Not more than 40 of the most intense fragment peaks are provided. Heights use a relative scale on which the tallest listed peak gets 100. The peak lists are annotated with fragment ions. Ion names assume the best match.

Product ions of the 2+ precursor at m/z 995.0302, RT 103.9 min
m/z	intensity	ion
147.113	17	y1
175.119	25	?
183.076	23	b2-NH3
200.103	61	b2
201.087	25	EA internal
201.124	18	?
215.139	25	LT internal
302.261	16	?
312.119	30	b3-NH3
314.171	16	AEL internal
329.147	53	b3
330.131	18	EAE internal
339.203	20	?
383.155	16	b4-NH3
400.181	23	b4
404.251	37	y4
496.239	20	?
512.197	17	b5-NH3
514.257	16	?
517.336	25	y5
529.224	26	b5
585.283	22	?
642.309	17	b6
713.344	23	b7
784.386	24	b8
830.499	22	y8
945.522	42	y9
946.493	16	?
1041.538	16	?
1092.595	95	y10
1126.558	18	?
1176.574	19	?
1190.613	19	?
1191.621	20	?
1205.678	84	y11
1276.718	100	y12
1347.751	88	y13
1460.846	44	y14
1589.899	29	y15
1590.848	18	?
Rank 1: AQEAELAALFDEALLTGVK (near certain)
Formula: C89H145N21O30; Theoretical neutral mass: 1988.0466 Da; Precursor error: -0.4 ppm; Share of listed intensity explained: 79%; Backbone bonds with an ion: 13 of 18; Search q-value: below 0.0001; Protein's organism: Ectocarpus siliculosus; Observed mass: 1988.046 Da; Stretches of unproven order: A1-Q2, E12-L14, T16-V18

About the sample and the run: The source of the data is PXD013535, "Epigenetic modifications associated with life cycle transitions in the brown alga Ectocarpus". organism=Ectocarpus siliculosus. The sample: strain: Ec32; material: histones from isolated nuclei; extract: acid-extracted histones, SDS-PAGE gel band, protease digest. Digestion protease: trypsin. The instrument in this experiment was Q Exactive HF-X; ions were fragmented by HCD.